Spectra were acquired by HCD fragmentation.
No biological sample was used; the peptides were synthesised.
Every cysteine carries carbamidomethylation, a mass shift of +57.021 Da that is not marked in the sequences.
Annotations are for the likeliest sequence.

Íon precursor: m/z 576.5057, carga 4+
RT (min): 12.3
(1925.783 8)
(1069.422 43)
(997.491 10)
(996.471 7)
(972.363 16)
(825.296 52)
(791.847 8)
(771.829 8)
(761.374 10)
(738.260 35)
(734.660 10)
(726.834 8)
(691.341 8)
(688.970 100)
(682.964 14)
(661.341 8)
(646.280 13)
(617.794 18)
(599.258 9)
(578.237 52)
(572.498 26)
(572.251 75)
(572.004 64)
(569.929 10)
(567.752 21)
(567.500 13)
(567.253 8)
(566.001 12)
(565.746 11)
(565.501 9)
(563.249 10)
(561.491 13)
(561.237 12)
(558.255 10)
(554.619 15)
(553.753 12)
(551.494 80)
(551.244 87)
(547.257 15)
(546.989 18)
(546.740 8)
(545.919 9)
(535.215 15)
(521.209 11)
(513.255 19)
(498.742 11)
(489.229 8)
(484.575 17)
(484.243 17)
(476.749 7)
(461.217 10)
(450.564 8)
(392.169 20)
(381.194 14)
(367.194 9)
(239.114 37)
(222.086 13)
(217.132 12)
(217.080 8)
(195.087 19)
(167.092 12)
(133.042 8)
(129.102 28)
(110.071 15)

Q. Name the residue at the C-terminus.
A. Residue: arginine (R).

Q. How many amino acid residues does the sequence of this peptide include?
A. Its length is 19 residues.

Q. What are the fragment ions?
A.
imm. H: 110.071
imm. C(cam): 133.042
int SE: 217.080
b2: 239.114
b6 2+: 381.194
y3: 392.169
int EEKP: 484.243
b8 2+: 489.229
y4: 521.209
y9 2+: 535.215
y18 4+: 551.244
y18 4+ iso1: 551.494
b9 2+: 553.753
prec-H2O 4+: 572.004
prec-NH3 4+: 572.251
prec-NH3 4+ iso1: 572.498
y5: 578.237
y10 2+: 599.258
b10 2+: 617.794
y16 3+: 646.280
y17 3+: 688.970
y18 3+: 734.660
y6: 738.260
b6: 761.374
y13 2+: 771.829
y7: 825.296
y8: 972.363
y9: 1069.422

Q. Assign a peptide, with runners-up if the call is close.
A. THQRTHSEEKPFSCGECGR 0.99